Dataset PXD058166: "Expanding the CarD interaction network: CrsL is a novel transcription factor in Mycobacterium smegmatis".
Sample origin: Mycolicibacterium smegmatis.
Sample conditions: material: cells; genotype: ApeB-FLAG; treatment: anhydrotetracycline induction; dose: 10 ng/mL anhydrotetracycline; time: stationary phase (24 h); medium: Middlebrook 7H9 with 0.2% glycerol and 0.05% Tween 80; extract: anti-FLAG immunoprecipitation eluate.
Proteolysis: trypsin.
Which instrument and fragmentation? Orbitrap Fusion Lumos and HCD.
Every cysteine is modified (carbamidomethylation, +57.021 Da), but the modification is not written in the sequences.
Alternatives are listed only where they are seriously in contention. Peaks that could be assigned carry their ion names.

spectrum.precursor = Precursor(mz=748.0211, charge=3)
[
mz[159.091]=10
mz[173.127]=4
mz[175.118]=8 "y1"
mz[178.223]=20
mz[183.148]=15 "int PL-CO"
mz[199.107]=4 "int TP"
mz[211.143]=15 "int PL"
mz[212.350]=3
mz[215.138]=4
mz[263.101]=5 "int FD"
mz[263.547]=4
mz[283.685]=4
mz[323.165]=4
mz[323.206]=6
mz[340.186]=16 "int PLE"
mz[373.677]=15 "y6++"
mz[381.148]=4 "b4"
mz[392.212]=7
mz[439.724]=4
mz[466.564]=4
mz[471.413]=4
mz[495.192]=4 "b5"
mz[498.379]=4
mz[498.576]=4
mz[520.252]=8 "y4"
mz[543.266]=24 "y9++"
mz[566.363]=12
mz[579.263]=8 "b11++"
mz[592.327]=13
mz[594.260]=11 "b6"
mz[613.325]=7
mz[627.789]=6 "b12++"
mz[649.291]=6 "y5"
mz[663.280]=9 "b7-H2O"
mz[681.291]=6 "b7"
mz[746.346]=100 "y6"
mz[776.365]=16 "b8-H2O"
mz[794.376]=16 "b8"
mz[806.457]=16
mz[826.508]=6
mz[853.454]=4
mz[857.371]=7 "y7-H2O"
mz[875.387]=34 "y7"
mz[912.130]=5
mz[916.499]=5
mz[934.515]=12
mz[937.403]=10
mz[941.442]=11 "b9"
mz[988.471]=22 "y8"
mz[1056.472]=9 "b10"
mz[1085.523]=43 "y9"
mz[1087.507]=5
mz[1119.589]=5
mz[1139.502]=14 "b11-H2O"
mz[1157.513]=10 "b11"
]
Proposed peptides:
* GDAHNVSIFDTPLEPEMVDR, 0.99
Theoretical neutral mass: 2241.0372 Da
Precursor mass error: +1.9 ppm
Explained intensity: 71%
Bond coverage: 14 of 19
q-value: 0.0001
Neutral mass: 2241.041 Da
Order taken from the database: G1-H4, M17-D19